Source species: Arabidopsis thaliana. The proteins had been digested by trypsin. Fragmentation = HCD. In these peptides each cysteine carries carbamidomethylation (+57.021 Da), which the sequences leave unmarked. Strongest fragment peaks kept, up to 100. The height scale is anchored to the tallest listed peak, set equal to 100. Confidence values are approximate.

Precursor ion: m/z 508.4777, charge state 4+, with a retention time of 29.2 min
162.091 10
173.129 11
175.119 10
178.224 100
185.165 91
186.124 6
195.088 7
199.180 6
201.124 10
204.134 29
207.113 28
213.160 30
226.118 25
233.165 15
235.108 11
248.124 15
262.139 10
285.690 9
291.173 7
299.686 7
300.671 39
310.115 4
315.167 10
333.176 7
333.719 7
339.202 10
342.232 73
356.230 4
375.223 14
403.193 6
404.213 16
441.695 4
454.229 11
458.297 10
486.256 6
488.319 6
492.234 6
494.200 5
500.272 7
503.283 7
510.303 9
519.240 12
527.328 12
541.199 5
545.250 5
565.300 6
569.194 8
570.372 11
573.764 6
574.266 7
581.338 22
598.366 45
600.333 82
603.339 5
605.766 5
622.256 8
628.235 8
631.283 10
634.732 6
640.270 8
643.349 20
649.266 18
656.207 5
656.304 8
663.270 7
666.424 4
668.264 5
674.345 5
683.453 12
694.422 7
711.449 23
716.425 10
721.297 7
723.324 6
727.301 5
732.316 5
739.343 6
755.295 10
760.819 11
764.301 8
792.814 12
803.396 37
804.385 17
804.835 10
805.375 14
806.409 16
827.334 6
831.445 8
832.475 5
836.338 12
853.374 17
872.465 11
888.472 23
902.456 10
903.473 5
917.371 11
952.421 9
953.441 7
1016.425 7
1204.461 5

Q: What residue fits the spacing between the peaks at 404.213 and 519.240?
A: Subtraction gives 115.027, which matches the residue mass of aspartate (D) (115.027).

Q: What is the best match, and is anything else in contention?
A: VLFSGSDDGHVNM[+15.9949]HDAEGK
Confidence: firm, 99%

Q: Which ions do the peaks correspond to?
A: a2 = 185.165, y2-18 = 186.124, y2 = 204.134, b2 = 213.160, y3-18 = 315.167, y3 = 333.176, y4 = 404.213, y5 = 519.240, y11-64^2 = 573.764, y11-64^2 isotope = 574.266, y11^2 = 605.766, y12-64^2 = 631.283, y6 = 656.304, y12^2 = 663.270, y14-18^2 = 755.295, y15-64^2 = 760.819, y14^2 = 764.301, y15^2 = 792.814, y16-18^2 = 827.334, y16^2 = 836.338, y8-64 = 853.374, y8 = 917.371

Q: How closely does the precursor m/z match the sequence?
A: Theory gives m/z 508.4773; the error is then +0.8 ppm.

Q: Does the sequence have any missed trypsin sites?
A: No, none.